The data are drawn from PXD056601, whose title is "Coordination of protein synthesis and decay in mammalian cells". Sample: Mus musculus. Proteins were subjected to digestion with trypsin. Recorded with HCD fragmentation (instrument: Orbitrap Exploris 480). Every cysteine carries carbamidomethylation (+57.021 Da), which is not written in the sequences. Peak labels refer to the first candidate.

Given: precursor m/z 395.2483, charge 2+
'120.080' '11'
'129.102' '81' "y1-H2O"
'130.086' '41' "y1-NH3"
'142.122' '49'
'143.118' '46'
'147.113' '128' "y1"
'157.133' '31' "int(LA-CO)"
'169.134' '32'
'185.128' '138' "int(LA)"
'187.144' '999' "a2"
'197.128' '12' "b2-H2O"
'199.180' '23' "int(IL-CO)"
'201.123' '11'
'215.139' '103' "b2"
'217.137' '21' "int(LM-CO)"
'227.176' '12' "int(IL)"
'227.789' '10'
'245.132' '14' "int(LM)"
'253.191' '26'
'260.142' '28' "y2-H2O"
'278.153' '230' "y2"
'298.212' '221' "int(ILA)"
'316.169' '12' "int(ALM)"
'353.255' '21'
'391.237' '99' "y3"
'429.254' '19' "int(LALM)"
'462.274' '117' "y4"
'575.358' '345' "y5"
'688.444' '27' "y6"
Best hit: TILALMK, probability 0.99
Calculated monoisotopic mass: 788.4830 Da | Precursor mass error: -1.2 ppm | Intensity explained: 93% | Backbone bonds with an ion: 6 of 6 | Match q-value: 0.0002 | Neutral mass: 788.482 Da | Order taken from the database: none